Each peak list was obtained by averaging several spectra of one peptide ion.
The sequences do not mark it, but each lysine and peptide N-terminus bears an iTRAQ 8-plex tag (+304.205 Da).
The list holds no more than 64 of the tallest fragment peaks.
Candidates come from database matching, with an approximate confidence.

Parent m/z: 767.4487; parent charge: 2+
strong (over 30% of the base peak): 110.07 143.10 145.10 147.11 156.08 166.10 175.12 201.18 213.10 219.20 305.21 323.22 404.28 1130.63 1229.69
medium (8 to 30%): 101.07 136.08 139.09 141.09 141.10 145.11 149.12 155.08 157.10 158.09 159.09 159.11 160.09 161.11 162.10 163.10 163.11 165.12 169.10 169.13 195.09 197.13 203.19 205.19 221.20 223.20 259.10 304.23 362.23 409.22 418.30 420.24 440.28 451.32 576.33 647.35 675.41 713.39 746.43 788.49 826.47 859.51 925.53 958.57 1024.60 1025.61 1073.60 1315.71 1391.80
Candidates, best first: {"VGDVLVTSGLGGR": "99%"}
Mods: only the fixed ones
Bonds covered: 7 of 12
Explained peaks:
| m/z | ion |
|---|---|
| 175.12 | y1 |
| 647.35 | y7 |
| 746.43 | y8 |
| 859.51 | y9 |
| 958.57 | y10 |
| 1073.60 | y11 |
| 1130.63 | y12 |
| 404.28 | b1 |
| 576.33 | b3 |
| 675.41 | b4 |
| 788.49 | b5 |
| 158.09 | y1-NH3 |
| 305.21 | cleaved tag |

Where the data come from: Origin (species): Escherichia coli. Which fragmentation method? HCD.